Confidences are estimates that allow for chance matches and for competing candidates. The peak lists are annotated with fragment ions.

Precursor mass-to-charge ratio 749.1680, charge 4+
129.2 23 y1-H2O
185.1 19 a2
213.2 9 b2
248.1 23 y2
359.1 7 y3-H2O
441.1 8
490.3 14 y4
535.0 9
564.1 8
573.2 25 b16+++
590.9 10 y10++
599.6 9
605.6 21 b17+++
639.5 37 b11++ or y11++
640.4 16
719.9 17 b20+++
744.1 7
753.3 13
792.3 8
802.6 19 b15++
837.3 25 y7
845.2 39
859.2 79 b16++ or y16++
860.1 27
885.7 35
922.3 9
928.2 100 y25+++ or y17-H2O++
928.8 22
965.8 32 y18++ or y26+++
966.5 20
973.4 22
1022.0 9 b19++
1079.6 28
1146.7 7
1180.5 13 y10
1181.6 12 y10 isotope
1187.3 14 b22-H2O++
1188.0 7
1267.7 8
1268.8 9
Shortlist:
* VLKDLPRIEGRPGATLPPMDFSILETK	0.90
Mods: none; Error: +0.3 ppm; Intensity explained: 62%; From protein: Pyruvate carboxylase (LOC108715122, A0A1L8GCZ4); Taxon: Xenopus laevis; Order taken from the database: V1-L2, K3-T15, P18-M19, F21-I23, L24-E25, T26-K27

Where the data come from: Sample origin: Xenopus laevis. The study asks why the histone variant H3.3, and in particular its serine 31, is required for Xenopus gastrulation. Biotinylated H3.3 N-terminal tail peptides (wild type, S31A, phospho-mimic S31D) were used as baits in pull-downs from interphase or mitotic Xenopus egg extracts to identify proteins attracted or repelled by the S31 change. Sample details: material: egg extract; extract: biotinylated H3.3 N-terminal tail peptide pull-down, streptavidin beads. Digestion enzyme: trypsin. Fragment spectra were generated by HCD and measured on Orbitrap Fusion. Low-resolution MS/MS; allow 0.5 m/z on fragment masses.